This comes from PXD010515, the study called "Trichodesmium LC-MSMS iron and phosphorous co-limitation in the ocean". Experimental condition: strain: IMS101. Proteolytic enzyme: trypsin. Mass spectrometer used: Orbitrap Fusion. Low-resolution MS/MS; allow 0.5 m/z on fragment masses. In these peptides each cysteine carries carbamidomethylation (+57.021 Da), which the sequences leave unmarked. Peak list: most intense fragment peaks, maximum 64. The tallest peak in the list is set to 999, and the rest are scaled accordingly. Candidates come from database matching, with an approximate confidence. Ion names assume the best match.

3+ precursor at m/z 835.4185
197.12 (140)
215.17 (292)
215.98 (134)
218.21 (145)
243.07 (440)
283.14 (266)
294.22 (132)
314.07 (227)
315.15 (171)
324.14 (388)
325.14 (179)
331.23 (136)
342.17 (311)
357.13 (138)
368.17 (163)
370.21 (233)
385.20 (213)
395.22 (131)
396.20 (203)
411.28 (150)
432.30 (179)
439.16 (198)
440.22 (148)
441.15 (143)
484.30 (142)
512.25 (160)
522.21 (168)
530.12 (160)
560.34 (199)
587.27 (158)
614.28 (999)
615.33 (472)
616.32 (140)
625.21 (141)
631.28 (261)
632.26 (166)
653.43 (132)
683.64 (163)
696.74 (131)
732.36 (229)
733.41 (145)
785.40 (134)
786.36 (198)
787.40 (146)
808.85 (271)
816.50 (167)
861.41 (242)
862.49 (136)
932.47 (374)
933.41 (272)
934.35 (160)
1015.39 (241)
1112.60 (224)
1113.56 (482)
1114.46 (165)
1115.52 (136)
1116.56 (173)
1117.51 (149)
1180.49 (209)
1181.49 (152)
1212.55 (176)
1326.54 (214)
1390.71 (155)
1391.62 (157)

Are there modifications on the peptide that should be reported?
Yes. Present: oxidation on M15.

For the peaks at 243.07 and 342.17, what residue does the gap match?
The difference is 99.10, which corresponds to valine (V), residue mass 99.07.

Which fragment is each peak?
- 218.21: y2
- 331.23: y3
- 432.30: y4
- 560.34: y5
- 631.28: y6
- 732.36: y7
- 861.41: y8
- 932.47: y9
- 1180.49: y11
- 1390.71: y13
- 243.07: b2
- 342.17: b3
- 484.30: b5
- 614.28: y6-NH3
- 324.14: b3-H2O
- 395.22: b4-H2O
- 215.17: a2
- 385.20: a4
- 314.07: a3 or y3-NH3
- 615.33: y6-NH3 isotope
- 862.49: y8 isotope
- 933.41: y9 isotope
- 1181.49: y11 isotope
- 1391.62: y13 isotope

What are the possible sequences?
- ELVAAPANSCTPITM[+15.9949]AETAQTLAK (very high, 99%)

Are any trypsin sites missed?
None were missed.

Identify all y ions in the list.
y2, y3, y4, y5, y6, y7, y8, y9, y11 and y13.

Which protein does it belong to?
Probable cytosol aminopeptidase (pepA, Q11A96), residues 188 to 211.